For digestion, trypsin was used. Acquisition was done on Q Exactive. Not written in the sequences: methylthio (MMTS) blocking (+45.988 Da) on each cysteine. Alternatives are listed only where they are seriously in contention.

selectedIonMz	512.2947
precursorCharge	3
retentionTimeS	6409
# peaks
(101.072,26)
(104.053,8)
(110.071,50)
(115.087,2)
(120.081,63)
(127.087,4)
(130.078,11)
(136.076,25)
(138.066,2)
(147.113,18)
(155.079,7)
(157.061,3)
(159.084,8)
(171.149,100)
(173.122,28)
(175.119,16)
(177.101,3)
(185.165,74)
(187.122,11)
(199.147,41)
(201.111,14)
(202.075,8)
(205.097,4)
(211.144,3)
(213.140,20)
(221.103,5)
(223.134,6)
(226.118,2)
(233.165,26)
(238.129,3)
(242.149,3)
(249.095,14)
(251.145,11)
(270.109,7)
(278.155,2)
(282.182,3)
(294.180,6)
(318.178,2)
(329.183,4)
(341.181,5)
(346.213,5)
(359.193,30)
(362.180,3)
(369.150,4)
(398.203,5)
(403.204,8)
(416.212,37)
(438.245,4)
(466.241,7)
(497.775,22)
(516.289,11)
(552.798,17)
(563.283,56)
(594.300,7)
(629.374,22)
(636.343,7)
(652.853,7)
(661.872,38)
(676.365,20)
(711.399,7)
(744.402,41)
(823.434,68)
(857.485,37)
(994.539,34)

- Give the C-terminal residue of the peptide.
  Arginine, R.

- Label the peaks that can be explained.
  y1 +R 175.12 | y3 +NN 403.20 | y4 +L 516.29 | y5 +L 629.37 | y6 +D 744.40 | y7 +L 857.49 | y8 +H 994.54 | y8++ 497.78 | y12++ 711.40 | y9-H2O++ 552.80 | y11-H2O++ 652.85 | b3-H2O 282.18 | a2 185.17 | int SLQ 329.18 | int SLQH 466.24 | imm(Q) 101.07 | imm(H) 110.07

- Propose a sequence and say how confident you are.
  1) LVSLQHLDLLNNR	0.99
Further peaks fit a co-eluting peptide: VVFIFGPDK [z=2] - y1 147.11 | b3 346.21 | y3 359.19 | y4 416.21 | y5 563.28 | y6 676.37 | y7 823.43